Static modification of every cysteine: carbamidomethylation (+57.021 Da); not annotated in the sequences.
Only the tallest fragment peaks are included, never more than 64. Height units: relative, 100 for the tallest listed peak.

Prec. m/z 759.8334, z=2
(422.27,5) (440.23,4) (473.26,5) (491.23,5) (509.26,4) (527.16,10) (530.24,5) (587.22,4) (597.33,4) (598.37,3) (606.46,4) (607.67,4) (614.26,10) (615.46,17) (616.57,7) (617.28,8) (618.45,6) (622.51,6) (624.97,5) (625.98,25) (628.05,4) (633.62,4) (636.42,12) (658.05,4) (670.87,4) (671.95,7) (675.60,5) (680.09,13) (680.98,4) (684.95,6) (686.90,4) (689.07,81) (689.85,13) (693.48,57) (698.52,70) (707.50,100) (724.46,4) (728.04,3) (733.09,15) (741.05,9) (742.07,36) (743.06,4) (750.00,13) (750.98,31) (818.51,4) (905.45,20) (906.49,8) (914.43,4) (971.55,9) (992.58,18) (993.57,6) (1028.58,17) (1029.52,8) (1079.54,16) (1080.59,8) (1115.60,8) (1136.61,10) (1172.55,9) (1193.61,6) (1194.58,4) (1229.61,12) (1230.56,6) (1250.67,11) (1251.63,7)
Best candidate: AAFGGSGGRGSSSGGGYS
Confidence: 99%
Modifications: none
Theoretical neutral mass: 1517.6495 Da
Protein: Keratin, type II cytoskeletal 2 epidermal (KRT2, P35908)
Species: Homo sapiens
Measured neutral mass: 1517.652 Da
Peaks accounted for: 707.50 -> b17++, 689.07 -> y16++, 698.52 -> b17-H2O++, 750.98 -> p-H2O++, 625.98 -> b16++, 905.45 -> b11+, 992.58 -> b12+, 1028.58 -> y12+, 615.46 -> y15++, 1079.54 -> b13+, 680.09 -> y16-H2O++, 1229.61 -> y15+, 1250.67 -> b16+, 614.26 -> y7+, 1136.61 -> b14+, 527.16 -> y6+, 1172.55 -> y14+, 971.55 -> y11+, 1080.59 -> b13+ 13C, 1115.60 -> y13+, 906.49 -> b11+ 13C, 1029.52 -> y12+ 13C, 1251.63 -> b16+ 13C, 993.57 -> b12+ 13C, 1230.56 -> y15+ 13C, 1193.61 -> b15+, 491.23 -> b6+, 530.24 -> b7-H2O+, 422.27 -> y5-H2O+, 473.26 -> b6-H2O+, 724.46 -> y17++, 440.23 -> y5+, 1194.58 -> b15+ 13C, 914.43 -> y10+, 818.51 -> b10+, 509.26 -> y6-H2O+

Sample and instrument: In terms of species, the sample is from Chlamydomonas reinhardtii. The study asks how light perception is linked to qE photoprotection in Chlamydomonas reinhardtii, focusing on the CONSTANS/NF-Y transcriptional complex and its regulation by the SPA1/COP1 E3 ubiquitin ligase. This run is a co-immunoprecipitation of UVR8–Venus–3xFLAG from UV-treated cells; an SDS-PAGE band was analysed by LC-MS/MS to identify interactors such as COP1 and SPA1. The sample: strain: DSR1-comp15 (uvr8 complemented with UVR8-Venus-3xFLAG); genotype: uvr8 mutant expressing UVR8-Venus-3xFLAG; material: cells; treatment: UV light; time: 1 h; extract: FLAG co-immunoprecipitate, in-gel tryptic digest. Proteins were proteolysed with trypsin. Instrument and fragmentation method: LTQ Orbitrap, CID. Fragment m/z values are accurate only to about 0.5.